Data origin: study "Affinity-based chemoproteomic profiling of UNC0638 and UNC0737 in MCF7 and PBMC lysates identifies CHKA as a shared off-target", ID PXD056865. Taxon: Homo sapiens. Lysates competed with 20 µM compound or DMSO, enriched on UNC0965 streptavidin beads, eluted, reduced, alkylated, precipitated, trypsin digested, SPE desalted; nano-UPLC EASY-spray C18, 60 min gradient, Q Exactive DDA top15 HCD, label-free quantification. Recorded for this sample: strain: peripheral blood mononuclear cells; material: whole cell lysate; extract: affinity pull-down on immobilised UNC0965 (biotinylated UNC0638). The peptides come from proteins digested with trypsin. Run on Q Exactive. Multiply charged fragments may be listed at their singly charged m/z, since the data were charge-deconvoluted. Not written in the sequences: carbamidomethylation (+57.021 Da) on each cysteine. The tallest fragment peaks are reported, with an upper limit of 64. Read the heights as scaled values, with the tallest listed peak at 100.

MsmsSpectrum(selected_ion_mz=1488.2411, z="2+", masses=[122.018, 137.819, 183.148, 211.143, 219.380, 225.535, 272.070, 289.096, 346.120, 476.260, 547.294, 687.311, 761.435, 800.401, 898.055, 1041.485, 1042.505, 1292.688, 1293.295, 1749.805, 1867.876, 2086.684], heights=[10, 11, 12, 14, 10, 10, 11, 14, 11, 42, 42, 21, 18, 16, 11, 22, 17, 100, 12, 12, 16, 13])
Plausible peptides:
#1 IVECQGLPIVNGQCDPYATVTLAGPFR (60%)
Precursor neutral mass: 2974.468 Da
Annotated peaks: 183.148 internal LP-CO, 211.143 internal LP, 289.096 internal CQ, 346.120 internal CQG, 476.260 y4+, 547.294 y5+, 687.311 b6+, 761.435 y7+, 800.401 b7+, 1292.688 y12+